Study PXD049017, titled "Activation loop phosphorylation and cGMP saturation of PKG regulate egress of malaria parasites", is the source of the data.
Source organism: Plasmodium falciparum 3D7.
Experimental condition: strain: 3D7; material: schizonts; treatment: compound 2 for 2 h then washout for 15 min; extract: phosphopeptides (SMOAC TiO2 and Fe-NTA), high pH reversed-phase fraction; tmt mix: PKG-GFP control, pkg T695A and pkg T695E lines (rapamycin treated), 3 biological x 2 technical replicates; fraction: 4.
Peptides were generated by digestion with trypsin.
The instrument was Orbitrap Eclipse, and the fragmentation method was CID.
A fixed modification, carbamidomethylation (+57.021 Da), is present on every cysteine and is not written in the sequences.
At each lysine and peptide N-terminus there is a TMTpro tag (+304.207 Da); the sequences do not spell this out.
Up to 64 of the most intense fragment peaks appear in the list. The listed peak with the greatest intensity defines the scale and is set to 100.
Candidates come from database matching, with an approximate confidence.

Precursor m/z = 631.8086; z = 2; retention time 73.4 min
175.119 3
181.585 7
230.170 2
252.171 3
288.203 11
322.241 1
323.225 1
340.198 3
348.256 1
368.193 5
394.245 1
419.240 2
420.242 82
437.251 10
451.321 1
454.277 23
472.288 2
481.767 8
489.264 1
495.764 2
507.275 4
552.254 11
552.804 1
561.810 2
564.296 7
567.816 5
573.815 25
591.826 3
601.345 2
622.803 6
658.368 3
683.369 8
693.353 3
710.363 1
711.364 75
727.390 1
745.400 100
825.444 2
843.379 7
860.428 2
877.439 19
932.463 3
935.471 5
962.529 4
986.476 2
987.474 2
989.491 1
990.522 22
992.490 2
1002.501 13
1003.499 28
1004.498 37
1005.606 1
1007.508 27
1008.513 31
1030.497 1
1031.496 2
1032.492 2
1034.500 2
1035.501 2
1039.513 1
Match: DSGFPS(+79.97)IR
Estimated probability: 0.99
Close rivals: none close
Mods: phosphorylation on S6
Elemental formula: C46[13C]7H85N12[15N]2O19P
Precursor error: -0.2 ppm
Bond coverage: 6 of 7
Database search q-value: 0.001
Protein match: Inner membrane complex protein 1g, putative (PF3D7_0525800, Q8I3K7)
Protein positions: 276-283
Protein's organism: Plasmodium falciparum
Stretches of unproven order: P5-S6
Fragment assignments:
175.119,y1
288.203,y2
420.242,b1
454.277,y4-H3PO4
489.264,b2-H2O
507.275,b2
552.254,y4
564.296,b3
601.345,y5-H3PO4
622.803,p-H2O^2+
658.368,y6-H3PO4
683.369,a4
693.353,b4-H2O
711.364,b4
745.400,y7-H3PO4
843.379,y7
877.439,b6-H3PO4
990.522,b7-H3PO4